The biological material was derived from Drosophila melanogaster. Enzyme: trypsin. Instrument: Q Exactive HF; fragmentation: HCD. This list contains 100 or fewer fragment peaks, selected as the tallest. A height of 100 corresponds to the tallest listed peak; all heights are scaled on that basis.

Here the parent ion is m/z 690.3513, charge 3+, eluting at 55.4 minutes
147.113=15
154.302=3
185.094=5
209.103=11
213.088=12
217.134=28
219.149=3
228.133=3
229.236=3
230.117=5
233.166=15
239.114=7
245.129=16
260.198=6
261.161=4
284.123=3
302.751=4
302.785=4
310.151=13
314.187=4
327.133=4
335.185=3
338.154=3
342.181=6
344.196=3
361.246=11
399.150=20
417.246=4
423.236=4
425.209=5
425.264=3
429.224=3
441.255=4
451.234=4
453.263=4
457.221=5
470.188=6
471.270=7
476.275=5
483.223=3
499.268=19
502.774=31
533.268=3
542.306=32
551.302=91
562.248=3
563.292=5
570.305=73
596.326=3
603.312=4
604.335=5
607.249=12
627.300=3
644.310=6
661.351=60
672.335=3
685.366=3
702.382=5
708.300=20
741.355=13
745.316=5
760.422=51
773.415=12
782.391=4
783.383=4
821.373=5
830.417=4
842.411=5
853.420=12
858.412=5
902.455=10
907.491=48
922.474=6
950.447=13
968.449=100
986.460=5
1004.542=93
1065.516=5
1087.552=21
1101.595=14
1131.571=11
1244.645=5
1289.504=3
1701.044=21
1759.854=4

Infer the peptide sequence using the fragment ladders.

The precursor ion at m/z 690.3513 carries charge 3+, so its neutral mass is 2068.032 Da.

Beginning at water plus a proton (19.018), read the y ions from the C-terminus:
y1 147.113: +128.095 = K
y2 260.198: +113.085 = L/I
y3 361.246: +101.048 = T
y4 476.275: +115.029 = D
y5 604.335: +128.060 = Q
y6 661.351: +57.016 = G
y7 760.422: +99.071 = V
y8 907.491: +147.069 = F
y9 1004.542: +97.051 = P
y10 1101.595: +97.053 = P
Subtract the last y ion from the whole peptide (MH+): 967.44 = a gap that this step does not resolve

Reading the b ions from the N-terminus, with a proton (1.007) as the start:
b2 261.161: +260.154 = a gap consistent with F + L/I
b4 499.268: +238.107 = a gap consistent with H + T
b5 570.305: +71.037 = A
b7 782.391: +212.086 = a gap consistent with D + P
b8 853.420: +71.029 = A
b9 968.449: +115.029 = D

The steps fix [260.154 Da][238.107 Da]A[212.086 Da]ADPPFVGQDTLK, where a mass stands for residues that they leave open. L is written for L/I.

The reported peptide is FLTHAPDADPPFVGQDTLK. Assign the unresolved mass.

260.154 = FL (calculated 260.152)
238.107 = TH (calculated 238.107)
212.086 = PD (calculated 212.080)
The peptide's calculated mass is 2068.027 Da.

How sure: very high, 99%
Labelled peaks: 147.11: y1; 185.09: internal-PD-CO; 209.10: internal-HA; 213.09: internal-PD; 217.13: internal-PF-CO; 233.17: a2; 239.11: internal-TH; 245.13: internal-PF; 260.20: y2; 261.16: b2; 284.12: internal-APD; 310.15: internal-THA; 342.18: internal-PPF; 344.20: b3-H2O; 361.25: y3; 399.15: internal-PDAD; 423.24: internal-LTHA; 471.27: a4; 476.28: y4; 499.27: b4; 502.77: y9++; 542.31: a5; 551.30: y10++; 570.31: b5; 604.34: y5; 644.31: internal-PFVGQD; 661.35: y6; 760.42: y7; 782.39: b7; 853.42: b8; 907.49: y8; 950.45: b9-H2O; 968.45: b9; 1004.54: y9; 1101.60: y10